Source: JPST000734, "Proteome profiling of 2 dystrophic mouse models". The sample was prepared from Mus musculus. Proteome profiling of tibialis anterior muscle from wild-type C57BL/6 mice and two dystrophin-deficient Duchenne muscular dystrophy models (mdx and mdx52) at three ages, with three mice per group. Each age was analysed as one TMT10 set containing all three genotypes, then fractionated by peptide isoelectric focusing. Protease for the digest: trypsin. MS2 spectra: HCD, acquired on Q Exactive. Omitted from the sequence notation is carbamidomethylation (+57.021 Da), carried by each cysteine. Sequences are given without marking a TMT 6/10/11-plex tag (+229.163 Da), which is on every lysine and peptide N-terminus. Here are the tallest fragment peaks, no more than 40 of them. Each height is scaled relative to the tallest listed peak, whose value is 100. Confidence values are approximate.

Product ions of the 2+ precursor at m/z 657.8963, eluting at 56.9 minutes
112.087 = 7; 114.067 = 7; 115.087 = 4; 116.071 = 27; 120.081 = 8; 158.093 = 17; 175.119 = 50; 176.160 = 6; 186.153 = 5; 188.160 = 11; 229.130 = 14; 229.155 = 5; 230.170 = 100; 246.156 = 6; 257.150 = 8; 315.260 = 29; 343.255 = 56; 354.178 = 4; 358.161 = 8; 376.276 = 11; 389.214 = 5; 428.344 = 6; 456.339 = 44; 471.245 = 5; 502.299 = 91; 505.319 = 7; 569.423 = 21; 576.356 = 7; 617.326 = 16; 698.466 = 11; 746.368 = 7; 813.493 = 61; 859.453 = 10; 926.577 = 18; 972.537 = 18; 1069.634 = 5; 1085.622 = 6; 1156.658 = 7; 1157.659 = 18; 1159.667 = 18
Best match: LLIEDLE(me)AR 0.90
PTMs: methylation on E7; Formula: C56[13C]4H104N13[15N]O18; Monoisotopic mass: 1313.7758 Da; Precursor mass error: +1.7 ppm; Cleavages seen: 8 of 8; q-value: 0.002; Observed mass: 1313.778 Da
Assigned peaks:
cleaved tag: 230.17
y4: 502.30
b5: 813.49
b1: 343.26
y1: 175.12
b2: 456.34
a1: 315.26
b3: 569.42
y8: 972.54
b6: 926.58
y1-NH3: 158.09
y5: 617.33
y2-NH3: 229.13
b4: 698.47
y7: 859.45
int. LE(me): 257.15
int. IED: 358.16
y6: 746.37
imm(R-NH3): 112.09
y2: 246.16
a2: 428.34
int. LE(me)-CO: 229.16
b7: 1069.63
y3: 389.21
int. LIED: 471.25